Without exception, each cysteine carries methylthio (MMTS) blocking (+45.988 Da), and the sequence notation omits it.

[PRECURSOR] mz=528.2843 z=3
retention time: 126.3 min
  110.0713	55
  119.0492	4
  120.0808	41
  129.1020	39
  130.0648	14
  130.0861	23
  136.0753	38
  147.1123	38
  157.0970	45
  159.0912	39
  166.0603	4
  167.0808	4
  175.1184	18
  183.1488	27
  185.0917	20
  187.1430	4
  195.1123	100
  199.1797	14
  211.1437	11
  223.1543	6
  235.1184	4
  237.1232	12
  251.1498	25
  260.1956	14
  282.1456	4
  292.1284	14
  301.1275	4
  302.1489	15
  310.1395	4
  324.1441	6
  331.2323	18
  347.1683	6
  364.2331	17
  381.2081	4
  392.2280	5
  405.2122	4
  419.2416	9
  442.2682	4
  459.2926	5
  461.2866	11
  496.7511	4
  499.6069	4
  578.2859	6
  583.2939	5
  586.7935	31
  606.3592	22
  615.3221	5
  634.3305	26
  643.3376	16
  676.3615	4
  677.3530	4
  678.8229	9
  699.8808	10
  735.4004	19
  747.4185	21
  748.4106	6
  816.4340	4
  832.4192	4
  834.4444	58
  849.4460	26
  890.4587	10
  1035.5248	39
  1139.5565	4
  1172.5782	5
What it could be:
1. SPILHWNEFQALK | 0.99
Mods: none
Calculated mass: 1581.8304 Da
Precursor error: +0.4 ppm
Share of listed intensity explained: 62%
Protein match: Glutamate synthase [NADH] (GLT1, Q12680)
Position in protein: 612-624
Observed mass: 1581.831 Da
Residues whose order the peaks leave open: none
Annotated peaks: imm(H) (110.0713), a2+ (157.0970), imm(F) (120.0808), y1-H2O+ (129.1020), y8+ (1035.5248), imm(W) (159.0912), y1+ (147.1123), y9++ (586.7935), internal-PI-CO (183.1488), y7+ (849.4460), y10-H2O++ (634.3305), internal-LH (251.1498), y1-NH3+ (130.0861), y5+ (606.3592), b2+ (185.0917), y6+ (735.4004), y3+ (331.2323), internal-ILH (364.2331), y10++ (643.3376), y2+ (260.1956), internal-PI (211.1437), internal-PILH (461.2866), y11++ (699.8808), y12++ (748.4106), internal-LH-CO (223.1543), internal-HW (324.1441), internal-FQA (347.1683), y9-NH3++ (578.2859), y4+ (459.2926), y9+ (1172.5782), y7-NH3+ (832.4192), b2-H2O+ (167.0808), y4-NH3+ (442.2682), internal-WN (301.1275)

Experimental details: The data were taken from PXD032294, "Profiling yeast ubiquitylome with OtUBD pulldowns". The analysed material came from Saccharomyces cerevisiae. Sample conditions: material: whole cell lysate, affinity pulldown eluate; medium: YPD; time: mid-exponential phase. Digestion protease: trypsin. Source instrument: Q Exactive.